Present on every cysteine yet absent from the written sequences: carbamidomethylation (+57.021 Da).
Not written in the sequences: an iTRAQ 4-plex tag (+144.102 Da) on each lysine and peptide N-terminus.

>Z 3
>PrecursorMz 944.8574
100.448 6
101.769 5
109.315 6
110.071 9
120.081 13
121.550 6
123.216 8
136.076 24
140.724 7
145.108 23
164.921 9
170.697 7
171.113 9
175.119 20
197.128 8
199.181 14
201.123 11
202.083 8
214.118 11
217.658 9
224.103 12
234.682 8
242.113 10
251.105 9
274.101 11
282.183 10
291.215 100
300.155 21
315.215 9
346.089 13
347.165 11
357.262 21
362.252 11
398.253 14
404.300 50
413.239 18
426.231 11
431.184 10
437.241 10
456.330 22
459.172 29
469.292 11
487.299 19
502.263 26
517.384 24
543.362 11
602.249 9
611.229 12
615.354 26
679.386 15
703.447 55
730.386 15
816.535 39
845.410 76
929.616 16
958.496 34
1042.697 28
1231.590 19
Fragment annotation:
291.215,y1
404.300,y2
517.384,y3
703.447,y5
816.535,y6
929.616,y7
1042.697,y8
315.215,b2
487.299,b4
615.354,b5
730.386,b6
845.410,b7
958.496,b8
1231.590,b11
398.253,b3-H2O
469.292,b4-H2O
171.113,IG internal
202.083,SN internal
214.118,NV internal
274.101,TGD internal
300.155,IGE internal
413.239,IIGE internal
145.108,tag ion
Interpretation: VATAQDDITGDGTTSNVLIIGELLK
Confidence in the match: fairly high, 90%
Mods: only the fixed ones; Monoisotopic mass: 2831.5372 Da; Mass error: +4.7 ppm; Explained intensity: 60%; Backbone bonds with an ion: 14 of 24; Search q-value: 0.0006; Protein: T-complex protein 1 subunit zeta (Cct6a, P80317); Position in protein: 80-104; Measured neutral mass: 2831.550 Da; Order not shown by the fragments: V1-A2, T3-A4, T9-D11, G12-V17, G21-E22

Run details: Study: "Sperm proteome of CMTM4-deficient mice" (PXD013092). Sample species: Mus musculus. Sample conditions: material: sperm; itraq mix: Cmtm4 knockout and wild type. Proteins were digested with trypsin. Measured on Q Exactive.